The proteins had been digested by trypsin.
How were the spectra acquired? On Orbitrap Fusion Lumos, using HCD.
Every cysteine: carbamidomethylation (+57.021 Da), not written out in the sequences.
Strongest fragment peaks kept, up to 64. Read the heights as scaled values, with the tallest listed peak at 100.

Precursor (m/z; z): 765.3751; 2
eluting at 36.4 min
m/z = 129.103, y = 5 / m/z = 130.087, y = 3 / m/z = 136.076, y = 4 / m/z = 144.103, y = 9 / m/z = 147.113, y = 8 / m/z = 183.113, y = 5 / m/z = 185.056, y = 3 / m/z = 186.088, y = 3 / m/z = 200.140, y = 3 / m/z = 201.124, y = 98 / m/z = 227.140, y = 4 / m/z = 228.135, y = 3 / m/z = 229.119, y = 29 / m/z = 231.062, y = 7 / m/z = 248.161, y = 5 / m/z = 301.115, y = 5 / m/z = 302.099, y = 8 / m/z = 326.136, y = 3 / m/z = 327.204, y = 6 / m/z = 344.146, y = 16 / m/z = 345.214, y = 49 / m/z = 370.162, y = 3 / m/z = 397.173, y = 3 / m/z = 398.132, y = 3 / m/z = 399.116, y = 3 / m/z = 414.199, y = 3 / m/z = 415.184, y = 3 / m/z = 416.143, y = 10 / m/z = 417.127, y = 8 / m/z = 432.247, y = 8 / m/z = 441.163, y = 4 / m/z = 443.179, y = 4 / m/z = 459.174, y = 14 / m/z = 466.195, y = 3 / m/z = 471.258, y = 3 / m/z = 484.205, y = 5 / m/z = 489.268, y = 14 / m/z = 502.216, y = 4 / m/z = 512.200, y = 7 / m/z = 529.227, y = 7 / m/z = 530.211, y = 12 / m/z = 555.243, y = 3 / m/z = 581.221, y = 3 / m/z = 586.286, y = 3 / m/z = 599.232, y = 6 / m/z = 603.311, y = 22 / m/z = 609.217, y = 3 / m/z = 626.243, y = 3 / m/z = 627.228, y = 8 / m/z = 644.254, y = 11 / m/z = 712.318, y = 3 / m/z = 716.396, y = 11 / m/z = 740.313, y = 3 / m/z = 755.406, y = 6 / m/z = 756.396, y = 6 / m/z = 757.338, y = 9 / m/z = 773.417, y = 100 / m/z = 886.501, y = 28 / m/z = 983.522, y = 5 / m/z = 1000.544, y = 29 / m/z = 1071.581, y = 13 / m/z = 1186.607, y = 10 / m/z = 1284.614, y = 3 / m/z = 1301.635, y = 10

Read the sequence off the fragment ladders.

Precursor at m/z 765.3751 and 2+, hence neutral mass 1528.736 Da.

The y ions, taken from the C-terminus, build up from water plus a proton (19.018):
y1 147.113: +128.095 = K
y2 248.161: +101.048 = T
y3 345.214: +97.053 = P
y4 432.247: +87.033 = S
y5 489.268: +57.021 = G
y6 603.311: +114.043 = N
y7 716.396: +113.085 = L/I
y8 773.417: +57.021 = G
y9 886.501: +113.084 = L/I
y10 1000.544: +114.043 = N
y11 1071.581: +71.037 = A
y12 1186.607: +115.026 = D
y13 1301.635: +115.028 = D
From the last y ion to the intact peptide (MH+): 228.11 = maybe D + L/I, or E + V, or M + P; order not shown

In the b series, reading runs from the N-terminus and begins at a proton (1.007):
b2 229.119: +228.112 = maybe D + L/I, or E + V, or M + P; order not shown
b3 344.146: +115.027 = D
b4 459.174: +115.028 = D
b5 530.211: +71.037 = A
b6 644.254: +114.043 = N
b7 757.338: +113.084 = L/I

From these steps alone: {228.112}DDANLGLNGSPTK. L is written for L/I.

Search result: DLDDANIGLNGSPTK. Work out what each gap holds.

228.112 Da is DL, whose residues add up to 228.111.
The peptide's calculated mass is 1528.737 Da.

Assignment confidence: 99%
Fragment annotation: 147.113 = y1 | 248.161 = y2 | 345.214 = y3 | 432.247 = y4 | 489.268 = y5 | 603.311 = y6 | 716.396 = y7 | 773.417 = y8 | 886.501 = y9 | 1000.544 = y10 | 1071.581 = y11 | 1186.607 = y12 | 1301.635 = y13 | 229.119 = b2 | 344.146 = b3 | 459.174 = b4 | 530.211 = b5 | 644.254 = b6 | 757.338 = b7 | 129.103 = y1-H2O | 130.087 = y1-NH3 | 327.204 = y3-H2O | 471.258 = y5-H2O | 586.286 = y6-NH3 | 755.406 = y8-H2O | 756.396 = y8-NH3 | 983.522 = y10-NH3 | 1284.614 = y13-NH3 | 326.136 = b3-H2O | 441.163 = b4-H2O | 512.200 = b5-H2O | 626.243 = b6-H2O | 627.228 = b6-NH3 | 740.313 = b7-NH3 | 201.124 = a2 | 502.216 = a5 | 186.088 = AN internal | 200.140 = NI-CO internal | 228.135 = NI internal | 231.062 = DD internal | 301.115 = DAN internal | 302.099 = DDA internal | 414.199 = DANI internal | 415.184 = LDDA internal | 416.143 = DDAN internal